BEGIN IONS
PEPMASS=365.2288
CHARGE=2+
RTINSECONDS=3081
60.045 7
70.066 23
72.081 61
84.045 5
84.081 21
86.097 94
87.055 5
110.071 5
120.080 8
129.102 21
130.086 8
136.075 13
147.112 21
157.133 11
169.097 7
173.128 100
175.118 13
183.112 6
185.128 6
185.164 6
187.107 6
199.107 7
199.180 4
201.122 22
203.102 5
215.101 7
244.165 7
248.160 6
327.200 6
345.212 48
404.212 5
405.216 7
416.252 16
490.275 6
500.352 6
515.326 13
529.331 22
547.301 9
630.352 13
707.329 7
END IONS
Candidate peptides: {"SLLAPTK": "secure, 99%"}
Modifications: none | Molecular formula: C33H60N8O10 | Monoisotopic mass: 728.4432 Da | Mass error: -0.3 ppm | Explained intensity: 68% | Cleavages seen: 5 of 6 | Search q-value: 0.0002 | Protein match: Translation initiation factor RLI1 (RLI1, Q03195) | Species: Saccharomyces cerevisiae | Neutral mass: 728.443 Da | Order not fixed by the main ion series: S1-L2
Assignments: 147.112 is y1, 248.160 is y2, 345.212 is y3, 416.252 is y4, 529.331 is y5, 201.122 is b2, 129.102 is y1-H2O, 130.086 is y1-NH3, 327.200 is y3-H2O, 183.112 is b2-H2O, 60.045 is a1, 173.128 is a2, 157.133 is int(LA-CO), 169.097 is int(AP), 185.128 is int(LA), 199.107 is int(PT), 70.066 is imm. P, 84.081 is imm. K-NH3, 86.097 is imm. L/I

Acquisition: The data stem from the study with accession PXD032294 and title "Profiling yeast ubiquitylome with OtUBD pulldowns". Source organism: Saccharomyces cerevisiae. Conditions of this sample: material: whole cell lysate, affinity pulldown eluate; medium: YPD; time: mid-exponential phase. Digested with trypsin. Mass spectrometer: Q Exactive.